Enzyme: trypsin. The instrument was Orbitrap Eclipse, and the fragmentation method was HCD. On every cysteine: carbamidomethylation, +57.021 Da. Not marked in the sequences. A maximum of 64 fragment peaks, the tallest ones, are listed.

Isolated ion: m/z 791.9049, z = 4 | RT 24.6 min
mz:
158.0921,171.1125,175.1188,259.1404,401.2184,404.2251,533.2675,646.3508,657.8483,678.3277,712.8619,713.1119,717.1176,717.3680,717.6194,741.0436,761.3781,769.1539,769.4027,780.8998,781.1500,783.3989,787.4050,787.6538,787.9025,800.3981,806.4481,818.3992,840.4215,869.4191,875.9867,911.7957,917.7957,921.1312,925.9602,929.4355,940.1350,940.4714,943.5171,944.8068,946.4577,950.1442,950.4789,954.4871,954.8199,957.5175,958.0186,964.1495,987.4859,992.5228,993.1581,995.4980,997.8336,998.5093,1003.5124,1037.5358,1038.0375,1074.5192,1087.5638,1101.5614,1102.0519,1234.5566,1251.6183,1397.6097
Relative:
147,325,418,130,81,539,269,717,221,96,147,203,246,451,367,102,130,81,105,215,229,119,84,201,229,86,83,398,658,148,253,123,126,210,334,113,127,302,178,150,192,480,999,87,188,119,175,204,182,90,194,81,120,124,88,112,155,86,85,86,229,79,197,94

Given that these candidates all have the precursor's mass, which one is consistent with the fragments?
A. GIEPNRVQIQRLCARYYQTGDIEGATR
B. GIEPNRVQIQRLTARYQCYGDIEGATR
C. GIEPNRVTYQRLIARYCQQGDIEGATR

C fits best. Number of matched b and y ions: 11 for A, 11 for B and 19 for C.

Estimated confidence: 99%
Identified fragments:
ion	m/z
y1	175.12
y4	404.23
y5	533.27
y6	646.35
y7	761.38
y8	818.40
y9	946.46
y10	1074.52
y11	1234.56
y12	1397.61
y15++	869.42
y16++	925.96
y20+++	800.40
y24++++	717.12
b2	171.11
b11++	657.85
b14++	806.45
b21+++	840.42
b23+++	921.13
b24+++	940.14
y1-NH3	158.09
y2-NH3	259.14
y9-NH3	929.44
y17-NH3++	995.50
b15-NH3++	875.99
b16-NH3++	957.52
b17-NH3++	1037.54
b18-NH3++	1101.56
b21-NH3++	1251.62
parent-H2O++++	787.41
parent-NH3++++	787.65
y24++++ M+1	717.37
y24++++ M+2	717.62
parent-NH3++++ M+1	787.90
b24+++ M+1	940.47
b16-NH3++ M+1	958.02
b17-NH3++ M+1	1038.04